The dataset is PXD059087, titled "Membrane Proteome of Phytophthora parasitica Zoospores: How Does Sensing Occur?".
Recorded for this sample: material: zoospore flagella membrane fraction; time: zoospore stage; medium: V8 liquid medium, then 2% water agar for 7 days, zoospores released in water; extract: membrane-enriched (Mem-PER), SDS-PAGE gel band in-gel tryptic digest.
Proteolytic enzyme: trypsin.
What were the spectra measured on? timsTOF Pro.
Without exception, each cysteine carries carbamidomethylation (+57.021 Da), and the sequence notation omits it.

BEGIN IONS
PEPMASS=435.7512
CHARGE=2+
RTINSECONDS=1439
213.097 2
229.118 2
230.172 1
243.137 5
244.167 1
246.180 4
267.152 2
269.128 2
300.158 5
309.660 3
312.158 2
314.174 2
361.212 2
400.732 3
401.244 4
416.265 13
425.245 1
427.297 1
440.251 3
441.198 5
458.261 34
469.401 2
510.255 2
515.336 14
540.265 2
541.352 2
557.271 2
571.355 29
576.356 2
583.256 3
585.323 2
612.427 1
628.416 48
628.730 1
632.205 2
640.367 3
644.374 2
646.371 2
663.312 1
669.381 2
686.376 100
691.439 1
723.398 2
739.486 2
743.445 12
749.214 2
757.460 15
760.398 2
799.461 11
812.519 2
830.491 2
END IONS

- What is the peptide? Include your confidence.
  ALDLPDVK - very high, 99%

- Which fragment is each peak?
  {"229.118": "internal LD", "246.180": "y2", "300.158": "b3", "312.158": "internal PDV", "361.212": "y3", "425.245": "internal LPDV", "440.251": "y4-H2O", "441.198": "internal DLPD", "458.261": "y4", "571.355": "y5", "686.376": "y6", "799.461": "y7"}